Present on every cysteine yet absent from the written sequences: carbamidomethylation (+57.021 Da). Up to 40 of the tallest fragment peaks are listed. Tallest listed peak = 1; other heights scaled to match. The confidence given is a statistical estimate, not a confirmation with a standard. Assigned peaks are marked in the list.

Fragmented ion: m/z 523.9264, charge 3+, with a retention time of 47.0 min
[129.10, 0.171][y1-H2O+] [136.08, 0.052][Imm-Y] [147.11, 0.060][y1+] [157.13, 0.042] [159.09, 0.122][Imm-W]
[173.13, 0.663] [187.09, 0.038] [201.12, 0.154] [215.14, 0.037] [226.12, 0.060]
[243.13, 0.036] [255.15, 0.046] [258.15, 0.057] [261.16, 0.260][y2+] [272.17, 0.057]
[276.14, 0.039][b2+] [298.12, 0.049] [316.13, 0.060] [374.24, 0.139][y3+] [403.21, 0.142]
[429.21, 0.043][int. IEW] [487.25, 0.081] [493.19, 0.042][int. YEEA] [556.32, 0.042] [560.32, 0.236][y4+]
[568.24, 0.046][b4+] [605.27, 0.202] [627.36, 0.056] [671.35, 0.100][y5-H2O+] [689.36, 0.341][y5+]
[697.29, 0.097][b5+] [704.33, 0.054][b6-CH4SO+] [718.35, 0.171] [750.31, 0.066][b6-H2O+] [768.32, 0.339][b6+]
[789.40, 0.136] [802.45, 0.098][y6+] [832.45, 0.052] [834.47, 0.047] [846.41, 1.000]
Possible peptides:
* M(ox)KYEEAIEWLNK 99%
Mods: oxidation on M1
Molecular formula: C71H108N16O22S
Calculated mass: 1568.7545 Da
Explained intensity: 42%
Bonds covered: 9 of 11
Taxon: Sordaria macrospora
Residues whose order the peaks leave open: M1-K2, Y3-E4

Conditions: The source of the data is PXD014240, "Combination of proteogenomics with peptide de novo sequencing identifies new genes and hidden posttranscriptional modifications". Derived from Sordaria macrospora. The proteins underwent trypsin digestion.